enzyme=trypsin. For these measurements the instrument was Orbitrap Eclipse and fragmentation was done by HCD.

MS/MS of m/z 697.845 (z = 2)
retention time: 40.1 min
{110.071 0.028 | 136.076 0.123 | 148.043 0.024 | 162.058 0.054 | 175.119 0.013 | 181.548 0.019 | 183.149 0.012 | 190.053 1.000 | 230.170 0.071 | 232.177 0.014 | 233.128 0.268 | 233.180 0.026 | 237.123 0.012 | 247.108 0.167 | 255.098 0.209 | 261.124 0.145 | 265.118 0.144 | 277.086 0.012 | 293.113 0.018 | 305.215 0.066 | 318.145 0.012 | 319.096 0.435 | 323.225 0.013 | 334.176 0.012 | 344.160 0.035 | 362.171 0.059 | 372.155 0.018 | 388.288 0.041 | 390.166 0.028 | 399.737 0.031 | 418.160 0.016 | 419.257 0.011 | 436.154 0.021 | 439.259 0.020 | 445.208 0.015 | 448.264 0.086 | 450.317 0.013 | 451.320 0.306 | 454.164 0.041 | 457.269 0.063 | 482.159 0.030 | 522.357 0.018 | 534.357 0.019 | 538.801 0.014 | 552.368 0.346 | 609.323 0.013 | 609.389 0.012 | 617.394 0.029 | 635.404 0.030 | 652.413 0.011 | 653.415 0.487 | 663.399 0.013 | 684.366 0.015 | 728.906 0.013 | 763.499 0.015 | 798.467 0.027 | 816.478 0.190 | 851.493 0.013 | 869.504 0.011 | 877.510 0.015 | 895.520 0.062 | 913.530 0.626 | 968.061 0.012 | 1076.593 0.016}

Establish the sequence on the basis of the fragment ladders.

Precursor record: m/z 697.845 | charge 2+ | neutral mass 1393.675 Da.

Beginning at water plus a proton (19.018), read the y ions from the C-terminus:
y1 451.320: +432.302 = K(+304.21)
y2 552.368: +101.048 = T
y3 653.415: +101.047 = T
y4 816.478: +163.063 = Y
y5 913.530: +97.052 = P
y6 1076.593: +163.063 = Y
From the final y ion to the full peptide (MH+): 318.09 = a gap, left open

b ions in order from the N-terminus, measured from a proton (1.007):
b1 190.053: +189.046 = M(+15.99) with the terminal +42.01
b2 319.096: +129.043 = E
b3 482.159: +163.063 = Y

Peptide: (ac)-M(ox)EYPYTTK(tmtpro) | calculated mass: 1393.676 Da.

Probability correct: 99%
Peak annotations:
| m/z | ion |
|---|---|
| 136.076 | Y immonium |
| 162.058 | a1 |
| 190.053 | b1 |
| 233.128 | int(YP-28) |
| 237.123 | int(YT-28) |
| 247.108 | int(YT-18) |
| 255.098 | b2-64 |
| 261.124 | int(YP) |
| 265.118 | int(YT) |
| 293.113 | int(EY) |
| 305.215 | intact tag |
| 319.096 | b2 |
| 344.160 | int(PYT-18) |
| 362.171 | int(PYT) |
| 372.155 | int(EYP-18) |
| 390.166 | int(EYP) |
| 399.737 | y4-18^2 |
| 418.160 | b3-64 |
| 448.264 | y5-18^2 |
| 451.320 | y1 |
| 454.164 | a3 |
| 457.269 | y5^2 |
| 482.159 | b3 |
| 534.357 | y2-18 |
| 538.801 | y6^2 |
| 552.368 | y2 |
| 635.404 | y3-18 |
| 653.415 | y3 |
| 798.467 | y4-18 |
| 816.478 | y4 |
| 895.520 | y5-18 |
| 913.530 | y5 |
| 1076.593 | y6 |